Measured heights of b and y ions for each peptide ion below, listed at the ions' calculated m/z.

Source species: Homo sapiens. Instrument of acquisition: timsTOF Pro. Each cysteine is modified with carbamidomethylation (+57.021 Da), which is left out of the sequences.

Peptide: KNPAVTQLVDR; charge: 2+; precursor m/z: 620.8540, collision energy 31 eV
510.303 17 b5
611.351 82 b6
630.357 80 y5
731.405 17 y6
830.473 87 y7
998.563 88 y9
1112.606 100 y10

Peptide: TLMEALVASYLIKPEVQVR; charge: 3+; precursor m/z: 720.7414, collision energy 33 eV
215.139 33 b2
346.180 28 b3
428.256 30 y7 2+
475.222 6 b4
501.314 23 y4
541.340 55 y9 2+
546.259 11 b5
622.872 32 y10 2+
630.357 11 y5
659.343 9 b6
666.388 23 y11 2+
701.906 32 y12 2+
727.410 24 y6
751.440 25 y13 2+
807.983 55 y14 2+
830.455 11 b15 2+
843.501 100 y15 2+
855.505 11 y7
908.022 42 y16 2+
968.589 26 y8
973.543 63 y17 2+
1030.085 31 y18 2+
1081.673 34 y9
1244.736 19 y10
1331.768 4 y11
1402.805 22 y12

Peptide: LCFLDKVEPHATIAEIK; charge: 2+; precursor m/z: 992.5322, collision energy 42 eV
421.190 34 b3
534.274 36 b4
649.301 46 b5
674.408 75 y6
777.396 54 b6
876.465 64 b7
882.504 66 y8
979.557 33 y9
1005.507 100 b8
1108.600 38 y10
1310.656 41 b11
1335.763 54 y12
1450.790 59 y13

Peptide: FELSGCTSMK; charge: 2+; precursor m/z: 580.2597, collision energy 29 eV
277.118 100 b2
365.185 10 y3
466.233 29 y4
477.234 11 b4
626.264 30 y5
683.285 14 y6
770.317 84 y7
883.401 100 y8
1012.444 66 y9

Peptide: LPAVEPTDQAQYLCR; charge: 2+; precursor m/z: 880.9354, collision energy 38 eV
282.181 19 b3
335.150 7 y2
381.250 18 b4
448.234 18 y3
510.292 100 b5
611.297 15 y4
708.393 17 b7
739.356 20 y5
810.393 42 y6
823.420 42 b8
938.451 20 y7
951.478 15 b9
1022.515 22 b10
1053.478 39 y8
1154.526 39 y9
1251.579 31 y10
1380.621 28 y11
1426.721 47 b13
1479.690 16 y12
1550.727 7 y13

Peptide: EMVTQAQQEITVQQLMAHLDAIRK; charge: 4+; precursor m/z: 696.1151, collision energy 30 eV
461.206 18 b4
584.337 68 y10 2+
648.366 75 y11 2+
660.302 42 b6
712.396 62 y12 2+
715.446 18 y6
761.930 77 y13 2+
812.454 75 y14 2+
868.996 100 y15 2+
916.419 58 b8
923.542 33 y8
933.517 43 y16 2+
997.546 38 y17 2+
1045.462 45 b9
1054.583 23 y9
1097.094 72 y19 2+
1167.667 15 y10

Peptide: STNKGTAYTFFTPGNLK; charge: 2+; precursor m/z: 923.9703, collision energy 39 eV
303.130 56 b3
431.261 42 y4
528.314 79 y5
589.294 66 b6
629.362 31 y6
823.394 8 b8
923.499 42 y8
924.442 100 b9
1024.546 19 y9
1071.510 18 b10
1187.609 53 y10
1258.647 17 y11
1319.627 18 b12
1416.716 30 y13

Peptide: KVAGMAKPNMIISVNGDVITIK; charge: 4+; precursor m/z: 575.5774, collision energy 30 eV
299.208 49 b3
361.245 55 y3
474.329 78 y4
487.270 37 b5
514.773 58 b10 2+
558.307 78 b6
571.315 83 b11 2+
573.397 14 y5
627.857 57 b12 2+
671.373 100 b13 2+
686.402 54 b7
688.424 14 y6
745.445 29 y7
806.439 61 b16 2+
859.488 33 y8
1028.538 47 b10
1141.622 32 b11
1158.673 29 y11
1254.706 13 b12

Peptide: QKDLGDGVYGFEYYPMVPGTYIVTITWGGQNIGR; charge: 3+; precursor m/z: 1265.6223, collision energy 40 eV
701.369 17 y7
887.448 25 y8
916.986 50 y17 2+
981.951 100 b17 2+
1202.628 15 y11
1297.120 90 b23 2+
1454.709 58 b26 2+
1541.263 77 y27 2+
1577.844 77 y14

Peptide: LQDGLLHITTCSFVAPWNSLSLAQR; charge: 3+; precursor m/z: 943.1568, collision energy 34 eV
303.178 26 y2
374.215 20 y3
487.299 44 y4
537.788 32 y9 2+
574.331 55 y5
586.315 100 y10 2+
621.833 77 y11 2+
670.337 34 b12 2+
671.367 63 y12 2+
743.872 34 b13 2+
774.447 42 y7
793.406 46 b14 2+
828.924 85 b15 2+
868.433 22 y15 2+
888.490 35 y8
991.557 27 b9
1027.512 54 b18 2+
1071.028 36 b19 2+
1074.569 28 y9
1171.086 8 b21 2+
1171.622 86 y10
1227.628 53 b22 2+
1242.659 48 y11
1263.146 18 b23 2+
1293.660 16 y23 2+
1488.796 18 y13
1585.804 32 b14
1656.841 34 b15

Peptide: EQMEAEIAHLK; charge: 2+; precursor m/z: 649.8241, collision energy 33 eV
258.108 45 b2
260.197 87 y2
389.149 57 b3
397.256 51 y3
468.293 57 y4
581.377 59 y5
589.229 19 b5
710.420 100 y6
781.457 76 y7
910.499 97 y8
1041.540 41 y9

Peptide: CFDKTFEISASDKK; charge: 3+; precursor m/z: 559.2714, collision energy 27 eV
275.208 64 y2
318.172 88 y6 2+
400.176 64 b6 2+
464.697 51 b7 2+
477.267 57 y4
548.304 58 y5
600.274 73 b10 2+
635.336 66 y6
652.276 100 b5
684.854 63 y12 2+
748.420 56 y7
877.463 12 y8
928.387 58 b7
1024.531 40 y9
1041.471 24 b8
1125.579 35 y10

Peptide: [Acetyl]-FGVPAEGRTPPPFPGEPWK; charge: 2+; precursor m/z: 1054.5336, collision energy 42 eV
713.362 52 y6
957.483 9 y8
1054.532 96 b10
1054.536 100 y9
1549.780 10 b15